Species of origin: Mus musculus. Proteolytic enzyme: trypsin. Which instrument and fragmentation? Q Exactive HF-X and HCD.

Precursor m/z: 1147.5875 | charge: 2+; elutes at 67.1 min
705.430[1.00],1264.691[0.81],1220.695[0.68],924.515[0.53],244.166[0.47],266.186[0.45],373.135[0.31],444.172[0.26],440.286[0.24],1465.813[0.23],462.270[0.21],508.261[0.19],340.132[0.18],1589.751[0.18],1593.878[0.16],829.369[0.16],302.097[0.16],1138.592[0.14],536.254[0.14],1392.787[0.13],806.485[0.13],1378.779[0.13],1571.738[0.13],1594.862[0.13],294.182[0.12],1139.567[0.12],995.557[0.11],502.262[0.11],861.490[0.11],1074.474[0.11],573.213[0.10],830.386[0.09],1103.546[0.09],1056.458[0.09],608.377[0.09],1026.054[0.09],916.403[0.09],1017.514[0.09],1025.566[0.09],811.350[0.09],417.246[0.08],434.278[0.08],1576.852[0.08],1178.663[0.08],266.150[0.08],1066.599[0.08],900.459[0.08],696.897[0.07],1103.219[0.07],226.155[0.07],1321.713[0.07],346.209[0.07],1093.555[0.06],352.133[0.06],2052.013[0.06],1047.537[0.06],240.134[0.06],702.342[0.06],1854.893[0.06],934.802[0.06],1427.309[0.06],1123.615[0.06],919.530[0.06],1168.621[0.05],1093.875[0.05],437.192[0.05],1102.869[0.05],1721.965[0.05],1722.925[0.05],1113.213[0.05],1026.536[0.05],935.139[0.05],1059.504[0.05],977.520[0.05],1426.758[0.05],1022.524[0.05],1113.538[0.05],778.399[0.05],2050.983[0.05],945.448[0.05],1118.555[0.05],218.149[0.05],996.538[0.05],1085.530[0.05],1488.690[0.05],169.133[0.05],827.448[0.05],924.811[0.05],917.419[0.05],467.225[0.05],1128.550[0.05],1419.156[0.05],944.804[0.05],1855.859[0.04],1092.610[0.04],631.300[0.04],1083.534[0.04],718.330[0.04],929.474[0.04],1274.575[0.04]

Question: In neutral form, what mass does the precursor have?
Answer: 2293.160 Da, from (m/z − 1.00728) × 2.

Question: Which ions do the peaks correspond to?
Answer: 244.166 -> y2 +PK; 440.286 -> y4 +PV; 608.377 -> y6 +PA; 705.430 -> y7 +P; 806.485 -> y8 +T; 1220.695 -> y12; 1378.779 -> y14 +GT; 1465.813 -> y15 +S; 1593.878 -> y16 +Q; 1721.965 -> y17 +K; 861.490 -> y17++; 1025.566 -> y21++; 302.097 -> b3 +[+42.0106]-SDG; 373.135 -> b4 +A; 444.172 -> b5 +A; 573.213 -> b6 +E; 829.369 -> b8 +KQ; 916.403 -> b9 +S; 1074.474 -> b11 +GT; 1488.690 -> b15; 1589.751 -> b16 +T; 1854.893 -> b19 +PPA; 2050.983 -> b21 +PV; 226.155 -> y2-H2O; 1576.852 -> y16-NH3; 811.350 -> b8-H2O; 1056.458 -> b11-H2O; 1571.738 -> b16-H2O; 1017.514 -> b21-NH3++; 1138.592 -> precursor-H2O++; 266.150 -> internal-PPA; 294.182 -> internal-PVP; 462.270 -> internal-PPAPV

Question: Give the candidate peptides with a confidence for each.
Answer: [+42.0106]-SDGAAEKQSGTPGFLTPPAPVPK (confidence 99%)

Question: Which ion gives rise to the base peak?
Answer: The ion at m/z 705.430 is y7, corresponding to the last 7 residues (PPAPVPK), charge 1+.

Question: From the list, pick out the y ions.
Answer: y2, y4, y6, y7, y8, y12, y14, y15, y16, y17 and y21.

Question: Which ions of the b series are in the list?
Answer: b3, b4, b5, b6, b8, b9, b11, b15, b16, b19 and b21.